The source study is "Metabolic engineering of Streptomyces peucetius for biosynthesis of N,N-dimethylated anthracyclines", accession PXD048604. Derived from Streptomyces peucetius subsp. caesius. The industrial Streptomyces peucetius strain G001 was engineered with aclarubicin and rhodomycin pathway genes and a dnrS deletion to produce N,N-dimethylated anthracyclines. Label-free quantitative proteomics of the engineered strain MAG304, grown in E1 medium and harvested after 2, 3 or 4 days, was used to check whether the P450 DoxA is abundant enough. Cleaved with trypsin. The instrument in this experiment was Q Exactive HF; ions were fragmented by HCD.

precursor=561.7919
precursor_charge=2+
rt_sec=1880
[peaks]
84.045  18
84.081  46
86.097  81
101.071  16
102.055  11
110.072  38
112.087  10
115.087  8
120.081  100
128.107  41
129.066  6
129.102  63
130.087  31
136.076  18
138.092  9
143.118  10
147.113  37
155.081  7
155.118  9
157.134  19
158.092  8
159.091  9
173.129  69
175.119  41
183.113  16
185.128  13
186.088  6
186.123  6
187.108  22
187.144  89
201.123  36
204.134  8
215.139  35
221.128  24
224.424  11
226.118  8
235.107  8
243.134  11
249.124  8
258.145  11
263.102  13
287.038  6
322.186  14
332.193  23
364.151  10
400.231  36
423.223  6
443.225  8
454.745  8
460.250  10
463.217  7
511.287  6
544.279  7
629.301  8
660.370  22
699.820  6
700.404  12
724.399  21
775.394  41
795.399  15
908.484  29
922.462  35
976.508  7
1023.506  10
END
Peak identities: 84.045 is immonium Q-NH3; 84.081 is immonium K-NH3; 101.071 is immonium Q; 120.081 is immonium F; 129.102 is y1-H2O; 130.087 is y1-NH3; 147.113 is y1; 173.129 is a2; 183.113 is b2-H2O; 201.123 is b2; 258.145 is y2-NH3; 332.193 is y3; 364.151 is internal-TFD; 443.225 is y4-NH3; 460.250 is y4; 463.217 is b4; 544.279 is b5-H2O; 660.370 is y6; 775.394 is y7; 922.462 is y8; 1023.506 is y9
Best candidate: VTFDVTQGQK (prob. 0.90)
Molecular formula: C49H79N13O17
Calculated monoisotopic mass: 1121.5717 Da
Bond coverage: 7 of 9
Protein match: Cold-shock protein (OGH68_08765, A0ABY6I3K5)
Protein positions: 48-57
Organism: Streptomyces peucetius
Precursor neutral mass: 1121.569 Da
Order taken from the database: V5-T6, G8-Q9